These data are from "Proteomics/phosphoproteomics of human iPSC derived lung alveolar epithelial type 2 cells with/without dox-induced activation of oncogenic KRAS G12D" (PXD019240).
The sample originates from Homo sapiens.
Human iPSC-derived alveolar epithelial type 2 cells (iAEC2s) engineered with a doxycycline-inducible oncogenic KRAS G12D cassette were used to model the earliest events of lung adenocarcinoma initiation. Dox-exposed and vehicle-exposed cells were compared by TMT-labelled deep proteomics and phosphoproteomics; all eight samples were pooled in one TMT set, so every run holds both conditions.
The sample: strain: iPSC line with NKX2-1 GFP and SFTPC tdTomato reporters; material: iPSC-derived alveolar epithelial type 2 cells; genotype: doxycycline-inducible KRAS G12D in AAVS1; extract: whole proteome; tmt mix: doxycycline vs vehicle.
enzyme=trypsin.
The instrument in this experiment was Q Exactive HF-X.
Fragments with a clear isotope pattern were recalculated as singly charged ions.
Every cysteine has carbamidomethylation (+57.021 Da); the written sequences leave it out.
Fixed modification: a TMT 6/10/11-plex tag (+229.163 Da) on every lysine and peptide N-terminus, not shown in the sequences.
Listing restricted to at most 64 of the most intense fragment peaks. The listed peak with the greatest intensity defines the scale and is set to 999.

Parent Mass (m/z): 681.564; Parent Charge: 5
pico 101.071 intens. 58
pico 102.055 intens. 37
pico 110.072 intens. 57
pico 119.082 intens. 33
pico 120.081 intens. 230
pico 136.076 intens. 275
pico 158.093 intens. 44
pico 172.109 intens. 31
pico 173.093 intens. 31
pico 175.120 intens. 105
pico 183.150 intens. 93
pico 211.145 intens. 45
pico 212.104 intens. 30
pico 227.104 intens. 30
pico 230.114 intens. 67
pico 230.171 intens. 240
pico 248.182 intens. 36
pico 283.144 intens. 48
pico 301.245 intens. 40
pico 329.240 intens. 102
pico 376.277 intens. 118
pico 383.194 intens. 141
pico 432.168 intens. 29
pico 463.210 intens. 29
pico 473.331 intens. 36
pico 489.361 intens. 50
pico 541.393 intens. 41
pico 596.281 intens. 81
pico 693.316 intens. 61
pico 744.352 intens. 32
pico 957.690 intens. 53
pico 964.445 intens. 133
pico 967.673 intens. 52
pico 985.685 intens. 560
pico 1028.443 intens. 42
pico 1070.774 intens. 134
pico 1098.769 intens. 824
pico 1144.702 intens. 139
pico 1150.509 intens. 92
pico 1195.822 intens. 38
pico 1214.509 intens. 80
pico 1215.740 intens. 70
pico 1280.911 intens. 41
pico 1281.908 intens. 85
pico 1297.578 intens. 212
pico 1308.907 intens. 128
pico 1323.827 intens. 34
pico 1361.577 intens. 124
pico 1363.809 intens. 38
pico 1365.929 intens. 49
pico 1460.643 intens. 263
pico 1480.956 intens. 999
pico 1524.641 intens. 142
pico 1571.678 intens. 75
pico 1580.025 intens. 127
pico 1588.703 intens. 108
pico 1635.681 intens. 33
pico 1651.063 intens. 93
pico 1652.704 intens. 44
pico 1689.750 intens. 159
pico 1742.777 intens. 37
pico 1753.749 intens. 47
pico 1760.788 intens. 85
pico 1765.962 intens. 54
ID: VVLSKLPIGDVATQYFADRDM(ox)FCAGR 99%
Theoretical neutral mass: 3402.7834 Da | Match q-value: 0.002 | Protein: T-complex protein 1 subunit eta (CCT7, Q99832) | Protein's organism: Homo sapiens
Annotation: 1480.956 -> b10 | 1098.769 -> b6 | 985.685 -> b5 | 136.076 -> immonium Y | 1460.643 -> y12-CH4SO | 230.171 -> intact tag | 120.081 -> immonium F | 1297.578 -> y11-CH4SO | 1689.750 -> y14-CH4SO | 1524.641 -> y12 | 383.194 -> int(PIGD) | 1070.774 -> a6 | 964.445 -> y8-CH4SO | 1308.907 -> b8 | 1580.025 -> b11 | 1361.577 -> y11 | 1588.703 -> y13-CH4SO | 175.120 -> y1 | 329.240 -> b1 | 183.150 -> int(LP-CO) | 1651.063 -> b12 | 1150.509 -> y10-CH4SO | 1760.788 -> y15-CH4SO | 1214.509 -> y10 | 230.114 -> int(TQ) | 693.316 -> y6-CH4SO | 101.071 -> immonium Q | 957.690 -> a5 | 967.673 -> b5-H2O | 1365.929 -> b9 | 1753.749 -> y14 | 211.145 -> int(LP) | 158.093 -> y1-NH3 | 1652.704 -> y13 | 1028.443 -> y8 | 1280.911 -> a8 | 541.393 -> b3 | 301.245 -> a1 | 1195.822 -> b7 | 1635.681 -> y13-NH3 | 173.093 -> int(AT) | 212.104 -> int(TQ-H2O) | 463.210 -> y4